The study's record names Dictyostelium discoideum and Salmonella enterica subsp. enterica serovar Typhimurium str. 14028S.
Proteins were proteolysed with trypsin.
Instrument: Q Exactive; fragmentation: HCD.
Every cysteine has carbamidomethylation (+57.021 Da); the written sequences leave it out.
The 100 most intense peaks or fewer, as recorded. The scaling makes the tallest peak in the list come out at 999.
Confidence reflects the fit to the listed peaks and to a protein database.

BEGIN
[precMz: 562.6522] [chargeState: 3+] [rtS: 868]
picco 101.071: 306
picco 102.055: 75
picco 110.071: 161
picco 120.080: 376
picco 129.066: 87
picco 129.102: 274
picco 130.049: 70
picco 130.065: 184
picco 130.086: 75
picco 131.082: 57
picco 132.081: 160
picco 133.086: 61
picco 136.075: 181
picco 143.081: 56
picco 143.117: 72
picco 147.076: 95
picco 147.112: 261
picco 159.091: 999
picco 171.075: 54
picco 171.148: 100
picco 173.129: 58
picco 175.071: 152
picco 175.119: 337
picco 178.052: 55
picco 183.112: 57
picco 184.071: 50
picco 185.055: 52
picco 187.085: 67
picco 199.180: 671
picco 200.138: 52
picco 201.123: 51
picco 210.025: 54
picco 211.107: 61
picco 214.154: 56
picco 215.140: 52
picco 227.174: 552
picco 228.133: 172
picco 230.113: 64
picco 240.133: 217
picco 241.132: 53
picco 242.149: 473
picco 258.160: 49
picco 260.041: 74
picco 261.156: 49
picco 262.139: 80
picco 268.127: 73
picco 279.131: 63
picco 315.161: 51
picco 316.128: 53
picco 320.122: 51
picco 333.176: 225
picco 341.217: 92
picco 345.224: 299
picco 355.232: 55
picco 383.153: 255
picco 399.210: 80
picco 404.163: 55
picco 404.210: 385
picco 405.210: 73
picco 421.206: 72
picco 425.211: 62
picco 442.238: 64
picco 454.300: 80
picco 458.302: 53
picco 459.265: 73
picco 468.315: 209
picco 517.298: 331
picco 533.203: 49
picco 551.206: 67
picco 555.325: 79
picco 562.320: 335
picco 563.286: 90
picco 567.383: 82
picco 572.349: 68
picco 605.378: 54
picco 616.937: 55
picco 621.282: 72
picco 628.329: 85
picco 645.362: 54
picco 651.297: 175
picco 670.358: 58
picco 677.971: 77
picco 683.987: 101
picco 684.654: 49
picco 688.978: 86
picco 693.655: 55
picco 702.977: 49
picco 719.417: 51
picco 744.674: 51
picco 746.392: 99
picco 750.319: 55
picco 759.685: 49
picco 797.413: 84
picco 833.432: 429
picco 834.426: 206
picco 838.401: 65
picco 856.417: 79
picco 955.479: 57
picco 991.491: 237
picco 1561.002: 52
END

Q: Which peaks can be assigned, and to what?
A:
147.112: y1
262.139: y2
333.176: y3
404.210: y4
517.298: y5
645.362: y6
746.392: y7
833.432: y8
991.491: y10
227.174: b2
468.315: b4
567.383: b5
129.102: y1-H2O
130.086: y1-NH3
315.161: y3-H2O
628.329: y6-NH3
199.180: a2
341.217: internal LQV
355.232: internal LLQ
454.300: internal LLQV
101.071: Imm-Q
405.210: y4 isotope

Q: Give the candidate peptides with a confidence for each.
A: LLLQVQSASTQIAADK (0.99)

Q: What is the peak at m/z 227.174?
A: The annotation at m/z 227.174 is b2, which stands for the first 2 residues (LL), charge 1+.

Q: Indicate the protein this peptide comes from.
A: Mitochondrial substrate carrier family protein ancA (ancA, O97470, Dictyostelium discoideum), residues 38 to 53.

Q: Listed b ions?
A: b2, b4 and b5.

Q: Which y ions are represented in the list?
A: y1, y2, y3, y4, y5, y6, y7, y8 and y10.